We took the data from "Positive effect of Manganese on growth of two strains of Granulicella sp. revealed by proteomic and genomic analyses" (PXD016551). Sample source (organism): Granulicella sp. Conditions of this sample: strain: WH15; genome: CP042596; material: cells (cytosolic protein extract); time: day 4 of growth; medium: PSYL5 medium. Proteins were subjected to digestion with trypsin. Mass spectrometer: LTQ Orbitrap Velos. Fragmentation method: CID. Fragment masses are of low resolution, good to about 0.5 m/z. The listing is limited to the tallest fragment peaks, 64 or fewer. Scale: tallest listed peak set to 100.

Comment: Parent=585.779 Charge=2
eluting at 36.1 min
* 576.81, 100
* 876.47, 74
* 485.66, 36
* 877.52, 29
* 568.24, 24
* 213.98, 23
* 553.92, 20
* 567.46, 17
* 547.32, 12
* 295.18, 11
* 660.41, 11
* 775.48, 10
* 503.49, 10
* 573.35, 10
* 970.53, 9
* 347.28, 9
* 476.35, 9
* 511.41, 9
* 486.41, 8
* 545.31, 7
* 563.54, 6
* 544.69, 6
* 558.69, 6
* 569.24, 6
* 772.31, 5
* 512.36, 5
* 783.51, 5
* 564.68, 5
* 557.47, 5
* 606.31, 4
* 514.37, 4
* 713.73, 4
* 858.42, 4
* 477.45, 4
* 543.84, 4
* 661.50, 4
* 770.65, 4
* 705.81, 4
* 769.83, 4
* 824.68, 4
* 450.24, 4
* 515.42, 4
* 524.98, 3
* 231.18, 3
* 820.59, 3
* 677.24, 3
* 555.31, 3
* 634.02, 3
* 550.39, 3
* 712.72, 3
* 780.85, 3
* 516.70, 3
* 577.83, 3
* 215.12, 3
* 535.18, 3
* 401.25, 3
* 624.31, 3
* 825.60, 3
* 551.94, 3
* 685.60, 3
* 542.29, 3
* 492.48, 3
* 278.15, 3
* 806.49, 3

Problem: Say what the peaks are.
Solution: b2 at 295.18, y3 at 347.28, y4 at 476.35, y4 iso1 at 477.45, y9-H2O++ at 503.49, b4 at 511.41, y5 at 547.32, p-H2O++ at 576.81, b5-H2O at 606.31, b5 at 624.31, y6 at 660.41, y6 iso1 at 661.50, y7 at 775.48, b7-H2O at 806.49, y8-H2O at 858.42, y8 at 876.47, y8 iso1 at 877.52

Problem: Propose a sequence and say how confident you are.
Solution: FM(ox)TDLAEATR, 99%

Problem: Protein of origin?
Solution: UDP-glucose 6-dehydrogenase (HDF16_004467, A0A7W7ZH27, Granulicella aggregans), residues 69 to 78 (other genes whose proteins hold it: 1).